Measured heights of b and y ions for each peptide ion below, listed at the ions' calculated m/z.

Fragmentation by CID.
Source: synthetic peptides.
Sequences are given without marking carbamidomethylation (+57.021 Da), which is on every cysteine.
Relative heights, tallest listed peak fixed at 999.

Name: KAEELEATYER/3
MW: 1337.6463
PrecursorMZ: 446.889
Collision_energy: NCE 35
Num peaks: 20
175.119 10 y1
229.616 10 b4^2+
284.640 30 y4^2+
304.162 40 y2
320.158 60 y5^2+
350.679 50 b6^2+
384.680 20 y6^2+
386.198 50 b7^2+
436.722 150 b8^2+
441.222 999 y7^2+
458.225 20 b4
467.225 100 y3
518.253 20 b9^2+
568.273 60 y4
570.264 10 y9^2+
571.309 50 b5
605.783 20 y10^2+
639.310 40 y5
700.351 50 b6
771.388 20 b7

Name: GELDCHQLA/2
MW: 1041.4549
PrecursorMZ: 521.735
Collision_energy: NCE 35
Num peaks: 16
187.071 70 b2
203.139 40 y2
300.155 70 b3
415.182 50 b4
420.669 60 b7^2+
428.703 350 y7^2+
468.257 320 y4
477.211 999 b8^2+
493.224 90 y8^2+
575.213 50 b5
628.287 80 y5
712.272 10 b6
743.314 240 y6
840.331 120 b7
856.398 130 y7
953.415 20 b8

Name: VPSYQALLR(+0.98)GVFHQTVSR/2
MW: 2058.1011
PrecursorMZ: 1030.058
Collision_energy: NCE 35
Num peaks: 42
361.219 60 y3
447.224 30 b4
462.267 180 y4
515.290 30 b9^2+
543.801 10 b10^2+
575.282 90 b5
590.326 320 y5
593.335 30 b11^2+
594.318 20 y10^2+
646.320 150 b6
650.860 30 y11^2+
666.869 20 b12^2+
707.402 60 y12^2+
727.385 639 y6
735.399 10 b13^2+
742.920 150 y13^2+
759.404 460 b7
799.428 10 b14^2+
806.950 30 y14^2+
872.488 959 b8
874.453 999 y7
888.481 180 y15^2+
899.486 170 b16^2+
931.997 240 y16^2+
943.002 110 b17^2+
973.521 310 y8
980.524 250 y17^2+
1030.543 30 y9
1086.594 30 b10
1185.663 100 b11
1187.628 589 y10
1300.712 559 y11
1332.731 80 b12
1413.796 210 y12
1469.790 300 b13
1484.833 170 y13
1597.849 110 b14
1612.892 20 y14
1698.896 40 b15
1797.965 90 b16
1862.987 30 y16
1884.997 70 b17

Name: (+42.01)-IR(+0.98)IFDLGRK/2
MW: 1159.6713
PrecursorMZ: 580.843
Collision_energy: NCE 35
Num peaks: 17
294.677 40 y5^2+
303.214 10 y2
313.187 330 b2
360.235 90 y3
424.753 250 y7^2+
426.271 280 b3
429.740 20 b7^2+
473.319 999 y4
503.296 360 y8^2+
507.790 100 b8^2+
573.340 150 b4
588.346 150 y5
688.366 100 b5
735.415 609 y6
848.499 799 y7
1005.584 40 y8
1014.573 150 b8

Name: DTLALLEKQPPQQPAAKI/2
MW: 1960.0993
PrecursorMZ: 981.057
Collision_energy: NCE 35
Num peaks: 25
331.234 20 y3
401.203 40 b4
499.324 140 y5
514.287 80 b5
627.371 50 b6
724.417 10 y13^2+
756.414 130 b7
780.959 20 y14^2+
815.944 30 b15^2+
852.494 80 y8
884.509 60 b8
923.543 30 y17^2+
949.547 999 y9
1012.567 460 b9
1077.605 90 y10
1109.620 60 b10
1205.700 130 y11
1206.673 70 b11
1334.743 180 y12
1447.827 70 y13
1462.790 140 b13
1560.911 30 y14
1630.880 20 b15
1631.948 10 y15
1701.917 30 b16

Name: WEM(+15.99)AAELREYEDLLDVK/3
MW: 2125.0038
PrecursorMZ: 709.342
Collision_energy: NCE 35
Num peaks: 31
246.181 130 y2
316.129 70 b2
361.208 20 y3
463.165 40 b3
474.292 20 y4
497.758 20 y8^2+
502.237 10 b8^2+
534.202 20 b4
562.280 10 y9^2+
566.758 10 b9^2+
587.376 110 y5
605.239 30 b5
640.330 100 y10^2+
648.290 30 b10^2+
696.872 270 y11^2+
702.403 30 y6
734.281 30 b6
761.393 160 y12^2+
770.325 90 b12^2+
796.912 210 y13^2+
826.867 20 b13^2+
831.446 50 y7
832.430 390 y14^2+
847.365 20 b7
883.409 30 b14^2+
905.948 999 y15^2+
940.922 230 b15^2+
970.469 330 y16^2+
990.456 30 b16^2+
994.509 30 y8
1123.552 10 y9

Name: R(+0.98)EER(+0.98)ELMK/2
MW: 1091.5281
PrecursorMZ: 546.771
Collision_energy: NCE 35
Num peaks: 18
260.644 70 y4^2+
278.153 380 y2
287.135 180 b2
339.186 30 y5^2+
351.656 20 b5^2+
391.237 420 y3
408.198 70 b6^2+
416.178 220 b3
468.229 260 y7^2+
473.719 70 b7^2+
520.280 999 y4
573.263 120 b4
677.365 320 y5
702.305 150 b5
806.408 669 y6
815.389 180 b6
935.450 200 y7
946.430 240 b7

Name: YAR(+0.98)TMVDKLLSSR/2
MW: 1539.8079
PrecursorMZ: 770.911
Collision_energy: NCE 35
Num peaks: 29
235.108 110 b2
262.151 30 y2
349.183 360 y3
362.178 30 b6^2+
392.193 60 b3
409.740 20 y7^2+
462.267 180 y4
493.241 30 b4
524.795 20 y9^2+
575.351 450 y5
596.823 30 b10^2+
624.281 20 b5
640.339 70 b11^2+
653.861 270 y11^2+
683.855 70 b12^2+
689.380 110 y12^2+
703.446 559 y6
723.349 120 b6
818.473 400 y7
838.376 120 b7
917.541 330 y8
966.471 30 b8
1048.582 320 y9
1079.555 60 b9
1149.630 999 y10
1192.639 70 b10
1279.672 90 b11
1306.715 20 y11
1377.752 20 y12

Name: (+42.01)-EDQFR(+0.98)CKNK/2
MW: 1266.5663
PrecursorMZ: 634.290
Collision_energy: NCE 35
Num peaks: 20
261.156 110 y2
287.087 60 b2
353.687 20 y5^2+
360.153 20 b5^2+
389.251 30 y3
415.146 150 b3
491.250 539 y7^2+
504.216 10 b7^2+
548.764 300 y8^2+
549.281 999 y4
561.238 70 b8^2+
562.214 330 b4
706.366 110 y5
719.299 40 b5
853.435 60 y6
879.330 30 b6
981.493 10 y7
1007.425 50 b7
1096.520 40 y8
1121.468 80 b8

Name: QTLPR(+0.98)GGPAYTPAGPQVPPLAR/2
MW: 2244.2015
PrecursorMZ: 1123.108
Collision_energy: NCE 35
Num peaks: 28
456.293 10 y4
553.346 559 y5
652.414 30 y6
683.878 10 y13^2+
767.922 10 y15^2+
824.944 30 y17^2+
877.525 100 y8
879.468 20 b9
934.547 140 y9
943.992 190 b19^2+
952.013 999 y19^2+
1000.534 20 b20^2+
1005.584 10 y10
1008.555 210 y20^2+
1042.532 60 b10
1059.079 10 y21^2+
1102.637 679 y11
1143.579 20 b11
1203.684 390 y12
1311.669 30 b13
1366.748 80 y13
1368.691 30 b14
1534.838 80 y15
1591.859 60 y16
1593.802 10 b16
1648.881 110 y17
1692.870 130 b17
1903.018 20 y19

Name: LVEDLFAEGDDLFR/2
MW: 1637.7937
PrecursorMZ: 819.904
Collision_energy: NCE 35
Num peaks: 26
322.187 120 y2
342.202 60 b3
435.271 140 y3
457.229 50 b4
461.717 20 y8^2+
535.251 20 y9^2+
550.298 150 y4
570.313 230 b5
591.793 60 y10^2+
665.325 190 y5
713.828 50 y12^2+
717.382 400 b6
722.347 779 y6
788.419 509 b7
851.389 460 y7
917.461 330 b8
922.427 999 y8
974.483 140 b9
1069.495 749 y9
1089.510 140 b10
1182.579 120 y10
1204.537 160 b11
1297.606 90 y11
1317.621 70 b12
1426.649 200 y12
1464.689 70 b13